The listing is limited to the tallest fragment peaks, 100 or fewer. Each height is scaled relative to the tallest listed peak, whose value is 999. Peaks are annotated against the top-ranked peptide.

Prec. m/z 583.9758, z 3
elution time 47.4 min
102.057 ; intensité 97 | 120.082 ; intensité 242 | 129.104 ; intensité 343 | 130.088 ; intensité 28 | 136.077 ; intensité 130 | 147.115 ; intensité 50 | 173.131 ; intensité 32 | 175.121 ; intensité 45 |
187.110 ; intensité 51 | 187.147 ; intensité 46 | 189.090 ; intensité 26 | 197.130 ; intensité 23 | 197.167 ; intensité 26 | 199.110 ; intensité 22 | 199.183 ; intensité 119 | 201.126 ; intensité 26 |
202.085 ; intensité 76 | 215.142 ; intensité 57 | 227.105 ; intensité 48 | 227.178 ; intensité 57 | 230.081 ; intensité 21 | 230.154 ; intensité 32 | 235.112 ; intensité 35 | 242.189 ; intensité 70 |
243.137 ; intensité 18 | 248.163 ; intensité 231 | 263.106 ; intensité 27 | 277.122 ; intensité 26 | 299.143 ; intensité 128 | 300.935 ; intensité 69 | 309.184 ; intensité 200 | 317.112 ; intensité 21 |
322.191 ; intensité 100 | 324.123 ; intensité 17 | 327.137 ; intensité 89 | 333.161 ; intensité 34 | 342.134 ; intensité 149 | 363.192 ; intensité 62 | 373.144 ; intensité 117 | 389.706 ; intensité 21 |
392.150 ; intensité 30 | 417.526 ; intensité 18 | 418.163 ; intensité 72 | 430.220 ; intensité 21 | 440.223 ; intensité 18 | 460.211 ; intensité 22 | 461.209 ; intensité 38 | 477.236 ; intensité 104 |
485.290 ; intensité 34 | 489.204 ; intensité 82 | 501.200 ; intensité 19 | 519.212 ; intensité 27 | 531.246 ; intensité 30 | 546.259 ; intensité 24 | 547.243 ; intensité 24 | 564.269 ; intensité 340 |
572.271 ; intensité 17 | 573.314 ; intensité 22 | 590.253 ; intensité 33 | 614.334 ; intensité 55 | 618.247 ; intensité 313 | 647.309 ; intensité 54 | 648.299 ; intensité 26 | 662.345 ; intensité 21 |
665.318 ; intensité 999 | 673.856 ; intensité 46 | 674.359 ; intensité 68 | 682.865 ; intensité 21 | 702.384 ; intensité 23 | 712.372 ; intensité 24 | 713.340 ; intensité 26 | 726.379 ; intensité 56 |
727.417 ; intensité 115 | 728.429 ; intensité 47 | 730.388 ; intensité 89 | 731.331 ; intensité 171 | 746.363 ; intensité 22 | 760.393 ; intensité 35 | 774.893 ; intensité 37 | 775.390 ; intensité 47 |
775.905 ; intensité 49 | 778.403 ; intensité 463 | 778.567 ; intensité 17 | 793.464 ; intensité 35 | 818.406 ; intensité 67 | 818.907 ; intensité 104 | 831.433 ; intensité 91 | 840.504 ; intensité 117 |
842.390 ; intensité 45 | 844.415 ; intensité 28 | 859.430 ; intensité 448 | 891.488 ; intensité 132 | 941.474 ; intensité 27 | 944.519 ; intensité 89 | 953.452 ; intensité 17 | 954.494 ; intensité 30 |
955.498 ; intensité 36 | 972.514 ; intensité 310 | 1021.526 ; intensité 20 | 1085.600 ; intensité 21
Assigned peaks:
immonium E 102.06
immonium F 120.08
y1-18 129.10
y1-17 130.09
y1 147.12
int. IT-28 187.15
int. TS 189.09
int. IT-18 197.13
int. PE-28 199.11
int. II-28 199.18
int. SN 202.09
int. IT 215.14
int. PE 227.11
int. II 227.18
int. ND 230.08
y2-18 230.15
int. DF-28 235.11
b2 242.19
int. EI 243.14
y2 248.16
int. DF 263.11
int. FE 277.12
int. SND 317.11
int. PED-18 324.12
y6^2 333.16
int. PED 342.13
y3 363.19
y7^2 389.71
int. EDF 392.15
int. TSND 418.16
b7^2 430.22
y4-17 460.21
y4 477.24
int. PEDF 489.20
y5-18 546.26
y5-17 547.24
y5 564.27
int. PEDFE 618.25
y6-18 647.31
y6 665.32
b6-18 712.37
b6 730.39
int. PEDFEI 731.33
y7-18 760.39
y7 778.40
a7 831.43
b7 859.43
y8 891.49
a8 944.52
b8 972.51
b9 1085.60
Possible identities:
  KIPEDFEIITSNDTK [99%]
Modified residues: none
Theoretical neutral mass: 1748.8832 Da
Precursor error: +12.7 ppm
Bonds covered: 10 of 14
Organism: Leuconostoc gelidum
Measured neutral mass: 1748.906 Da
Order taken from the database: K1-I2, P3-F6
Likely interfering peptide: YYIIEVNPR, charge 2, m/z 583.82; its peaks: y1 175.12, b2 327.14, b3 440.22, y4 485.29, y5 614.33, y6 727.42, y7 840.50

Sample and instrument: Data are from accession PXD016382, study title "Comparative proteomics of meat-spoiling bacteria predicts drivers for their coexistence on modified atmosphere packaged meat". Sample conditions: material: bacterial cells; medium: meat simulation medium; time: exponential growth phase. Proteolytic enzyme: trypsin. Spectra from Q Exactive HF-X, fragmentation method HCD.